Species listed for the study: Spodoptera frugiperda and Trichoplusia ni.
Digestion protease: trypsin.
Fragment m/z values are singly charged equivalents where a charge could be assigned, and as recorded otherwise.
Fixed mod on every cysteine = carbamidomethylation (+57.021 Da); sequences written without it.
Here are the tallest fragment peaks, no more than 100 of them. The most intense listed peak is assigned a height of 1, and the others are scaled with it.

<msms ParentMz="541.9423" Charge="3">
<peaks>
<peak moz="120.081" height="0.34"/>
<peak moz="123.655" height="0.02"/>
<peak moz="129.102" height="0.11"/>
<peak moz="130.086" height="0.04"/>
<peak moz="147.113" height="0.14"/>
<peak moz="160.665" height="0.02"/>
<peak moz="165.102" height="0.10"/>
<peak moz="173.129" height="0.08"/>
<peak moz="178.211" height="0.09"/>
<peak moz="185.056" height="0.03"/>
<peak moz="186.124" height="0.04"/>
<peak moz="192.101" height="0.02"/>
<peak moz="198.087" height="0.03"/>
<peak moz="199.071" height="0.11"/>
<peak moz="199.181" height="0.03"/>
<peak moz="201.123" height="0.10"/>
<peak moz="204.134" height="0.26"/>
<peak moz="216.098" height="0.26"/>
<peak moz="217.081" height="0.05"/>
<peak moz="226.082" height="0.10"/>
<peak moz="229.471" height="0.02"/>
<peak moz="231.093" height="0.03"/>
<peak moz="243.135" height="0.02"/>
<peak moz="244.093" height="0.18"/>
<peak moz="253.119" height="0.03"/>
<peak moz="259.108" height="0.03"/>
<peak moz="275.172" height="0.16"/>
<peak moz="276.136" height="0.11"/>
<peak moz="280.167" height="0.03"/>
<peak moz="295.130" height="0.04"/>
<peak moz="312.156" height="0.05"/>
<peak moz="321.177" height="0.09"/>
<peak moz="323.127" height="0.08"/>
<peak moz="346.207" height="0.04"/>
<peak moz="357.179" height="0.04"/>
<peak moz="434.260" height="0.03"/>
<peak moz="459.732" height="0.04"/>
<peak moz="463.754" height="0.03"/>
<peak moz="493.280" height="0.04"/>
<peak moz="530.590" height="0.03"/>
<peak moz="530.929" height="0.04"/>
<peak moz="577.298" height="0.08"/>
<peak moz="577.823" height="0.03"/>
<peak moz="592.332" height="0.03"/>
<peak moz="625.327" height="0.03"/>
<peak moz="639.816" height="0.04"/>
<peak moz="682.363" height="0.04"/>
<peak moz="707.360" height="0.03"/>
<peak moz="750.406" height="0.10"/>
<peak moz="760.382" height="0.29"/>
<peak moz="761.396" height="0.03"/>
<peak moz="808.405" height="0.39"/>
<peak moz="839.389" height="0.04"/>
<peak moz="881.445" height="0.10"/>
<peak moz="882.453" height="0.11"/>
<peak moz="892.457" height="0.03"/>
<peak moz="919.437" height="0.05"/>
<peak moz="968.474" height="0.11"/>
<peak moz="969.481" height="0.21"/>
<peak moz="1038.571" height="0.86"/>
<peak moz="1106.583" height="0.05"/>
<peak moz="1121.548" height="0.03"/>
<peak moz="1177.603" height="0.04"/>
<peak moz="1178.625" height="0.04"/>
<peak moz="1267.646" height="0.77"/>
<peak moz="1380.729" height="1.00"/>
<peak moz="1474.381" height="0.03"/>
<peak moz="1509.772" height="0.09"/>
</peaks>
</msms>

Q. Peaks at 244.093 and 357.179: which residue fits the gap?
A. The separation is 113.086, consistent with leucine or isoleucine (L/I) at residue mass 113.084.

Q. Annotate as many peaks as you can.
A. 147.113 -> y1, 204.134 -> y2, 275.172 -> y3, 346.207 -> y4, 493.280 -> y5, 1038.571 -> y9, 577.298 -> y10^2+, 1267.646 -> y11, 1380.729 -> y12, 1509.772 -> y13, 244.093 -> b2, 357.179 -> b3, 639.816 -> b10^2+, 129.102 -> y1-H2O, 130.086 -> y1-NH3, 186.124 -> y2-H2O, 625.327 -> y11-H2O^2+, 682.363 -> y12-NH3^2+, 226.082 -> b2-H2O, 216.098 -> a2, 243.135 -> int. EL, 120.081 -> imm(F)

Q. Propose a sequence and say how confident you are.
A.
1. NELNDIRFEFAAGK (99%)

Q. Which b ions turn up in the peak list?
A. b2, b3 and b10.

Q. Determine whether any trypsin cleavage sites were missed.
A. The number of missed sites is 1: after R7.

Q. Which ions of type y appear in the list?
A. y1, y2, y3, y4, y5, y9, y10, y11, y12 and y13.